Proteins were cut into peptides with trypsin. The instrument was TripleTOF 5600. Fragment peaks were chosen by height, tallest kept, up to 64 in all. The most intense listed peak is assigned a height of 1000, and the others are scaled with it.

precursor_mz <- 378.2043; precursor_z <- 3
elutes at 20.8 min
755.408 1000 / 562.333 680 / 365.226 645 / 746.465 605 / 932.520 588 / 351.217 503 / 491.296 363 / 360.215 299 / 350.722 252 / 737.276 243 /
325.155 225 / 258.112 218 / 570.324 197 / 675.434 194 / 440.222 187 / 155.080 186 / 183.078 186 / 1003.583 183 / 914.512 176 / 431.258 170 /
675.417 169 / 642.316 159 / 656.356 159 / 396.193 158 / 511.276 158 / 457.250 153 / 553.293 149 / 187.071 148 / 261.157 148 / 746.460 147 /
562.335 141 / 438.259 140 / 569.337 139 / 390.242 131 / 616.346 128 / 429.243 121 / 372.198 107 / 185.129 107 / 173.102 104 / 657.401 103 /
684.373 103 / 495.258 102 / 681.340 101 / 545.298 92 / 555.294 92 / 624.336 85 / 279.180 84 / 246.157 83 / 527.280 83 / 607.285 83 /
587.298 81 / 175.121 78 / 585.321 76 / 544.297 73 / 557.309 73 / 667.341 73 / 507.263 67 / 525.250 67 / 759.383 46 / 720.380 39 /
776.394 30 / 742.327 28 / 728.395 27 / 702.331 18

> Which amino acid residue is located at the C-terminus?
R, arginine.

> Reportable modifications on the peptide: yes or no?
No, none.

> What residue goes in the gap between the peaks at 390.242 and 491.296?
The step is 101.054; threonine (T) has residue mass 101.048 and matches it.

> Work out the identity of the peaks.
mz,ion
175.12,y1
390.24,y3
491.30,y4
562.33,y5
675.42,y6
746.46,y7
438.26,y8^2+
932.52,y9
258.11,b3
642.32,b7
545.30,y5-17
657.40,y6-18
365.23,y7-17^2+
429.24,y8-18^2+
914.51,y9-18
183.08,b2-18
372.20,prec-18^3+

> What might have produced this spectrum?
  EAGEALATSKR, confident, 99%

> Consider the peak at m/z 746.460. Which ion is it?
m/z 746.460 = y7; the last 7 residues (ALATSKR), charge 1+.